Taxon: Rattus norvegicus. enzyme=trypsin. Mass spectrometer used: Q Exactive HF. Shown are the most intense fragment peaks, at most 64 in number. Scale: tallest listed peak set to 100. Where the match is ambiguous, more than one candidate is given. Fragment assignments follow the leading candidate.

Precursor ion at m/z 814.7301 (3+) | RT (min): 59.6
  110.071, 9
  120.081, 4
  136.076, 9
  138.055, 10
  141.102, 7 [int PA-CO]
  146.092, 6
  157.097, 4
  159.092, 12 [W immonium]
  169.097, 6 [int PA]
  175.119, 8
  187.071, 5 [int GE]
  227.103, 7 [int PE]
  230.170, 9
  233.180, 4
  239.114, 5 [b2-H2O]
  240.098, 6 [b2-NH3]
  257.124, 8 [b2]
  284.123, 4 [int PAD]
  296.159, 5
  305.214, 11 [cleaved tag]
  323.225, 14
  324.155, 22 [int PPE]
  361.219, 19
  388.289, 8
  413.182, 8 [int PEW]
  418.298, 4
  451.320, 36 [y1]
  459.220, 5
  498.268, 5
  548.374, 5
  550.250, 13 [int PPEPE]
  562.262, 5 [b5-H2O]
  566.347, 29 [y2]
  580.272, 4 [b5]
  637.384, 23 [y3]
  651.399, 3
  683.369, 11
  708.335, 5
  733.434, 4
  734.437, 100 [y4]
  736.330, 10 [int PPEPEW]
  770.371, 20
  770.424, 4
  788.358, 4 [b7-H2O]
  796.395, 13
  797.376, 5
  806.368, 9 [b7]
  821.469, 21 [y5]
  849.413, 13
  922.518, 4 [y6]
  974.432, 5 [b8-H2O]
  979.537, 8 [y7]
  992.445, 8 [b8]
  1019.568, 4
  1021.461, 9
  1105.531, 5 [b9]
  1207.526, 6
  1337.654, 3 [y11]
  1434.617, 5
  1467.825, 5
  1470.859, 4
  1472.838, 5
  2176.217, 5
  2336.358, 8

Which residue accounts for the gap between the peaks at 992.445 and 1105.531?
Here the gap is 113.086, a match for leucine or isoleucine (L/I) with its residue mass of 113.084.

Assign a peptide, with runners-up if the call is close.
1) QQPPEPEWIGDGEGTSPADK[+304.2071] (99%)

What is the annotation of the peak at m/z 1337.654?
The ion at m/z 1337.654 is y11, corresponding to the last 11 residues (GDGEGTSPADK), charge 1+.